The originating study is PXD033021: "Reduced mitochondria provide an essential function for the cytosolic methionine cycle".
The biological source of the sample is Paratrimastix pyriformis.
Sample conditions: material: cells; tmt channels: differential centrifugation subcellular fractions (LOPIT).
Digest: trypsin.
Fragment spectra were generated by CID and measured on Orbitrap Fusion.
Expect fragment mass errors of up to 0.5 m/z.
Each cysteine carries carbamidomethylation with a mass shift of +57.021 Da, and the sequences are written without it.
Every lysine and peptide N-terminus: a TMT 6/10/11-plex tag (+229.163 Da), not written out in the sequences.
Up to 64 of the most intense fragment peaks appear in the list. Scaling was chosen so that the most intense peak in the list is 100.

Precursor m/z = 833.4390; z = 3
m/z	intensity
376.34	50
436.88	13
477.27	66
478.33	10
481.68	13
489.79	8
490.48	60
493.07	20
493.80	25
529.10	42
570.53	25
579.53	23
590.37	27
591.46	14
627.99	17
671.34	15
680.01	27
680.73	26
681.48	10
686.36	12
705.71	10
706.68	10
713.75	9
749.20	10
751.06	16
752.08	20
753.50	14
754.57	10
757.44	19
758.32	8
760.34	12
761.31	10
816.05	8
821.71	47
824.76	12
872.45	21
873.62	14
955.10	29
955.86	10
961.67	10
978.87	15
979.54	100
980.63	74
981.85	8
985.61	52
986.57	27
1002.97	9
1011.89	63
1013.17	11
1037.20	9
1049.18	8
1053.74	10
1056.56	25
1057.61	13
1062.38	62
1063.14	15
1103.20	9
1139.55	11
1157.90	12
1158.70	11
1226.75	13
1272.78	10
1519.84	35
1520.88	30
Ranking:
1. LSQQWIATDSCPEYLTK [confident]
Elemental formula: C106[13C]8H178N24[15N]2O34S
Error: +0.9 ppm
Share of listed intensity explained: 65%
Cleavages seen: 12 of 16
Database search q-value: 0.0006
Taxon: Paratrimastix pyriformis
Stretches of unproven order: L1-Q4, P12-E13
Assigned peaks:
376.34	50	y1
436.88	13	?
477.27	66	y2
478.33	10	y2 iso1
481.68	13	?
489.79	8	?
490.48	60	y6^2
493.07	20	?
493.80	25	?
529.10	42	?
570.53	25	b8-H2O^2 or y7^2
579.53	23	b8^2
590.37	27	y3
591.46	14	y3 iso1
627.99	17	b9-H2O^2
671.34	15	y9^2 or b10-H2O^2
680.01	27	?
680.73	26	?
681.48	10	?
686.36	12	b4
705.71	10	?
706.68	10	?
713.75	9	?
749.20	10	?
751.06	16	?
752.08	20	?
753.50	14	y4
754.57	10	?
757.44	19	y11^2
758.32	8	?
760.34	12	b11^2
761.31	10	?
816.05	8	?
821.71	47	?
824.76	12	?
872.45	21	b5
873.62	14	?
955.10	29	b14^2
955.86	10	?
961.67	10	?
978.87	15	?
979.54	100	y6
980.63	74	y6 iso1
981.85	8	?
985.61	52	b6
986.57	27	b6 iso1
1002.97	9	?
1011.89	63	b15^2
1013.17	11	?
1037.20	9	?
1049.18	8	?
1053.74	10	?
1056.56	25	b7
1057.61	13	b7 iso1
1062.38	62	b16^2
1063.14	15	?
1103.20	9	?
1139.55	11	y7
1157.90	12	?
1158.70	11	?
1226.75	13	y8
1272.78	10	b9
1519.84	35	b11
1520.88	30	b11 iso1